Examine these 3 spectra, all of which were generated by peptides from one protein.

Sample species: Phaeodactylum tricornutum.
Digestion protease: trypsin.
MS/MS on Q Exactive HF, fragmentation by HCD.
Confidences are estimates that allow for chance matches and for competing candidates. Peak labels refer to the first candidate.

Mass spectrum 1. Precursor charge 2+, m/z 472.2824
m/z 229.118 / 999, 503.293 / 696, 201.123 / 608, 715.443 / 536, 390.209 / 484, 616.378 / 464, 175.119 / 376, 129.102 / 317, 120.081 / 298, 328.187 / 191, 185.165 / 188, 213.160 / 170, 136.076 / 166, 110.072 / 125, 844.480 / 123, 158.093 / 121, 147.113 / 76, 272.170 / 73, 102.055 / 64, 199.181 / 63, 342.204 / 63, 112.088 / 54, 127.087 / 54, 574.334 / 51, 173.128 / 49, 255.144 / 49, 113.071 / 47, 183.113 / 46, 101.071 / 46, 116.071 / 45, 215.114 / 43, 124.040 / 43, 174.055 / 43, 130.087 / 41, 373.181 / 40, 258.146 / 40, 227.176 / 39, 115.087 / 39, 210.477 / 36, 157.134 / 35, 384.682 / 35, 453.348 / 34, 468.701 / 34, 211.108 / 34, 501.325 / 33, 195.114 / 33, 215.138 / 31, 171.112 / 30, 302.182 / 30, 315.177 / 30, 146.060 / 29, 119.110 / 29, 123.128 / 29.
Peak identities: {"y1 +R": 175.119, "y4 +GTG": 390.209, "y5 +L": 503.293, "y6 +I": 616.378, "y7 +V": 715.443, "y8 +E": 844.480, "b2 +VE": 229.118, "b3 +V": 328.187, "y1-NH3": 158.093, "y2-NH3": 215.114, "y3-H2O": 315.177, "y4-NH3": 373.181, "b2-H2O": 211.108, "a2": 201.123, "int LG": 171.112, "int VI-CO": 185.165, "int IL-CO": 199.181, "int VI": 213.160, "int IL": 227.176, "int EVI": 342.204, "immonium E": 102.055, "immonium R-NH3": 112.088}
Top hit: VEVILGTGR [very high, 99%]

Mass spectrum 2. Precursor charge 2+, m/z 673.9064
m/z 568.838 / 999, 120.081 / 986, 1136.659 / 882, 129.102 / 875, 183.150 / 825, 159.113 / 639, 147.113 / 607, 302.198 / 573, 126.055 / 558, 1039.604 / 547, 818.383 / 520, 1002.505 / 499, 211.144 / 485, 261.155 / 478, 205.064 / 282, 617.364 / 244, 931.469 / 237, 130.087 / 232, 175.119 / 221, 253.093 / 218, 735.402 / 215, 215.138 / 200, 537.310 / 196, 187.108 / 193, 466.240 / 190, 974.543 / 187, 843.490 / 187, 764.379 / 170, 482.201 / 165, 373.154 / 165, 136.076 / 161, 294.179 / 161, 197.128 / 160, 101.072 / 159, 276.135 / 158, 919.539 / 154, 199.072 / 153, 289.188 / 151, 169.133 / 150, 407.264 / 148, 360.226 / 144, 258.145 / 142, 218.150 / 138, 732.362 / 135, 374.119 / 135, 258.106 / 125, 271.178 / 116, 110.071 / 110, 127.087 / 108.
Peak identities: {"y1 +K": 147.113, "y2 +A": 218.150, "y3 +A": 289.188, "y8": 843.490, "y10 +PV": 1039.604, "y11 +P": 1136.659, "y11(2+)": 568.838, "y12(2+) +P": 617.364, "b2 +IP": 211.144, "y1-H2O": 129.102, "y1-NH3": 130.087, "y3-H2O": 271.178, "a2": 183.150, "int PPV": 294.179, "int PPVL": 407.264, "immonium Q": 101.072}
Top hit: IPPPVLEQALAAK [very high, 99%]

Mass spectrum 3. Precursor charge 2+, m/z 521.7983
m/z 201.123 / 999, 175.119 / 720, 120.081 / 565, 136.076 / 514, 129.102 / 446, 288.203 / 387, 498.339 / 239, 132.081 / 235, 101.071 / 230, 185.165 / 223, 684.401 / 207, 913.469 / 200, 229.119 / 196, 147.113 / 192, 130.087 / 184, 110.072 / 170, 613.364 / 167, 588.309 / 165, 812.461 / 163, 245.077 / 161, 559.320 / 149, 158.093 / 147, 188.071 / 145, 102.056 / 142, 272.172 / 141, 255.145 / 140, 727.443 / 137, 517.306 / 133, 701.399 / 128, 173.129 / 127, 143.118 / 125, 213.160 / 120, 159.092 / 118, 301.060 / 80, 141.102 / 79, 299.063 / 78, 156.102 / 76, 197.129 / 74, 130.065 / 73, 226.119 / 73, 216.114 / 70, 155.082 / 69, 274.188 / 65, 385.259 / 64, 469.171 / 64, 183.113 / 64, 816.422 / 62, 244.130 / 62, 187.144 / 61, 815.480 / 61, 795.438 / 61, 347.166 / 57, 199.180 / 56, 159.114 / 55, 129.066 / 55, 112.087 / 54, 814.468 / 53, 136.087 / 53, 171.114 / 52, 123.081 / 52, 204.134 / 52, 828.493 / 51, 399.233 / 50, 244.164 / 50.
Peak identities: {"y1 +R": 175.119, "y2 +L": 288.203, "y6": 701.399, "y7 +L": 814.468, "b2 +LD": 229.119, "y1-NH3": 158.093, "y7-NH3(2+)": 399.233, "a2": 201.123, "immonium R-NH3": 112.087}
Top hit: LDLALNDLR [high, 90%]
Looks chimeric with: DIQADILPR, charge 2, m/z 520.79; its peaks: y2 272.172, y3 385.259, y4 498.339, y5 613.364, y6 684.401, y7 812.461

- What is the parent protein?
  peptidylprolyl isomerase (PHATRDRAFT_bd1648, B7S404).

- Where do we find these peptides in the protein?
  IPPPVLEQALAAK (97-109), LDLALNDLR (208-216), VEVILGTGR (266-274).

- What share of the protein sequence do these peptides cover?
  Of 646 residues, they cover 31 (5%).